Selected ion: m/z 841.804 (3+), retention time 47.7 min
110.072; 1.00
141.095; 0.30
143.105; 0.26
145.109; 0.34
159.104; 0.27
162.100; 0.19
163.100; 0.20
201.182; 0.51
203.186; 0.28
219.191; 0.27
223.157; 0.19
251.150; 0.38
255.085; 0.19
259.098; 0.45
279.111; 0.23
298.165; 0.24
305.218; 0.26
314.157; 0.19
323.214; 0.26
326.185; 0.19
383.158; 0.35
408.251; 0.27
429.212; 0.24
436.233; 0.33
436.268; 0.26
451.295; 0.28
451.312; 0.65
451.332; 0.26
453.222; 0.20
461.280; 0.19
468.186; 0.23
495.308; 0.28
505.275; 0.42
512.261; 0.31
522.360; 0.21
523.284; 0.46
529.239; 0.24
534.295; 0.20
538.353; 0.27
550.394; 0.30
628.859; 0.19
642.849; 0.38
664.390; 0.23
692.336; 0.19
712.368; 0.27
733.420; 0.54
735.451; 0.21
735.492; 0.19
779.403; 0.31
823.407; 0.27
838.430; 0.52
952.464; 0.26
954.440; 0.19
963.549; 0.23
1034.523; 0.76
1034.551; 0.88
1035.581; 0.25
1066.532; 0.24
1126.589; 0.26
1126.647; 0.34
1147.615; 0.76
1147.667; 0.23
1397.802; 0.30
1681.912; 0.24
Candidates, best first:
1. [+304.2054]-MSPLVSDLHLYDIANVK[+304.2054] | 99%
Modified residues: an iTRAQ 8-plex tag on the N-terminus and an iTRAQ 8-plex tag on K17
Elemental formula: C100[13C]14H187N27[15N]2O32S
Theoretical neutral mass: 2522.4028 Da
Explained intensity: 36%
Bonds covered: 9 of 16
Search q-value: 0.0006
Precursor neutral mass: 2522.390 Da
What each peak is:
110.072; 1.00 = imm. H
141.095; 0.30 = unknown
143.105; 0.26 = unknown
145.109; 0.34 = unknown
159.104; 0.27 = unknown
162.100; 0.19 = unknown
163.100; 0.20 = unknown
201.182; 0.51 = unknown
203.186; 0.28 = unknown
219.191; 0.27 = unknown
223.157; 0.19 = unknown
251.150; 0.38 = unknown
255.085; 0.19 = unknown
259.098; 0.45 = unknown
279.111; 0.23 = unknown
298.165; 0.24 = unknown
305.218; 0.26 = unknown
314.157; 0.19 = unknown
323.214; 0.26 = unknown
326.185; 0.19 = unknown
383.158; 0.35 = unknown
408.251; 0.27 = a(1)
429.212; 0.24 = unknown
436.233; 0.33 = unknown
436.268; 0.26 = unknown
451.295; 0.28 = unknown
451.312; 0.65 = y(1)
451.332; 0.26 = unknown
453.222; 0.20 = unknown
461.280; 0.19 = unknown
468.186; 0.23 = unknown
495.308; 0.28 = unknown
505.275; 0.42 = b(2)-18
512.261; 0.31 = unknown
522.360; 0.21 = unknown
523.284; 0.46 = b(2)
529.239; 0.24 = int. HLYD
534.295; 0.20 = unknown
538.353; 0.27 = unknown
550.394; 0.30 = y(2)
628.859; 0.19 = unknown
642.849; 0.38 = b(9)^2+
664.390; 0.23 = unknown
692.336; 0.19 = unknown
712.368; 0.27 = unknown
733.420; 0.54 = b(4)
735.451; 0.21 = unknown
735.492; 0.19 = unknown
779.403; 0.31 = unknown
823.407; 0.27 = unknown
838.430; 0.52 = b(12)^2+
952.464; 0.26 = unknown
954.440; 0.19 = unknown
963.549; 0.23 = unknown
1034.523; 0.76 = unknown
1034.551; 0.88 = b(7)
1035.581; 0.25 = y(16)-18^2+
1066.532; 0.24 = unknown
1126.589; 0.26 = unknown
1126.647; 0.34 = y(7)
1147.615; 0.76 = b(8)
1147.667; 0.23 = unknown
1397.802; 0.30 = b(10)
1681.912; 0.24 = unknown

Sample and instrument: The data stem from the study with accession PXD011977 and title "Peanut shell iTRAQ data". Organism of origin: Arachis hypogaea. Sample conditions: run type: fraction series; material: shell; extract: high-pH reversed-phase peptide fraction; itraq channels: mixed treatment conditions. Digestion of the proteins employed trypsin. Mass spectrometer: TripleTOF 5600.